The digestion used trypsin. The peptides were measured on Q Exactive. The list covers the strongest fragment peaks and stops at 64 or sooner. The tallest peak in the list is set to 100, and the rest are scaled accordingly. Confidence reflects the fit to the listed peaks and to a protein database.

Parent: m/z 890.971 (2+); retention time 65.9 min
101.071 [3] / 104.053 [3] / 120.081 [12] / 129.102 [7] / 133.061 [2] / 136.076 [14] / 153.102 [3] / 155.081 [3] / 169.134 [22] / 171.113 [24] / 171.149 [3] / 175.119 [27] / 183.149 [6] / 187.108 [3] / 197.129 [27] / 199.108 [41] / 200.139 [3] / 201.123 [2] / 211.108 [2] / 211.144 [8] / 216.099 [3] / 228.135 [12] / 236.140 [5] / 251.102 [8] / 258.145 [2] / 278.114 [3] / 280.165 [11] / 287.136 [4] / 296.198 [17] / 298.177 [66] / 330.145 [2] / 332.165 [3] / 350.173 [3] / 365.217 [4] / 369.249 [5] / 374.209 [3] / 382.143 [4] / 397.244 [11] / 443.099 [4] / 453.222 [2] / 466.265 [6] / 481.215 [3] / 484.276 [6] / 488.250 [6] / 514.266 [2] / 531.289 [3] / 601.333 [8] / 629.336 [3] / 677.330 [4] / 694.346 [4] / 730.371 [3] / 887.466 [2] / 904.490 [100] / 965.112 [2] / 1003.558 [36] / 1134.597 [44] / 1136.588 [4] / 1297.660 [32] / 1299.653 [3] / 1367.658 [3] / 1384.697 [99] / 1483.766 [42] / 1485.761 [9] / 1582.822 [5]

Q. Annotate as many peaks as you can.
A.
| m/z | ion |
|---|---|
| 175.12 | y1 +R |
| 531.29 | y4 +NIE |
| 694.35 | y5 +Y |
| 904.49 | y7 +PI |
| 1003.56 | y8 +V |
| 1134.60 | y9 +M |
| 1297.66 | y10 +Y |
| 1384.70 | y11 +S |
| 1483.77 | y12 +V |
| 1582.82 | y13 +V |
| 199.11 | b2 +TP |
| 298.18 | b3 +V |
| 397.24 | b4 +V |
| 484.28 | b5 +S |
| 287.14 | y2-NH3 |
| 514.27 | y4-NH3 |
| 677.33 | y5-NH3 |
| 887.47 | y7-NH3 |
| 1367.66 | y11-NH3 |
| 280.17 | b3-H2O |
| 466.27 | b5-H2O |
| 629.34 | b6-H2O |
| 171.11 | a2 |
| 369.25 | a4 |
| 169.13 | internal-PV-CO |
| 183.15 | internal-PI-CO |
| 187.11 | internal-VS |
| 197.13 | internal-PV |
| 200.14 | internal-NI-CO |
| 211.14 | internal-PI |
| 228.14 | internal-NI |
| 251.10 | internal-SY |
| 278.11 | internal-YN |
| 296.20 | internal-PVV |
| 350.17 | internal-VSY |
| 374.21 | internal-PIY |
| 382.14 | internal-SYM |
| 481.22 | internal-VSYM |
| 488.25 | internal-PIYN |
| 601.33 | internal-PIYNI |
| 104.05 | Imm-M |
| 136.08 | Imm-Y |

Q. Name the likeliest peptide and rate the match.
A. TPVVSYMVPIYNIER, probability 99%

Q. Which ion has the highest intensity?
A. Peak at m/z 904.490, assigned y7: the last 7 residues (PIYNIER), charge 1+.

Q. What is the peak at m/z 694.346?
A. m/z 694.346: y5, the last 5 residues (YNIER), charge 1+.

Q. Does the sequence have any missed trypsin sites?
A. No missed sites.

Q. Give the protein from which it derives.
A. Methyl-accepting chemotaxis protein (FUT82_14470, A0AAE6IVU1, Treponema phagedenis), residues 153 to 167; number of other genes with the same peptide: 1.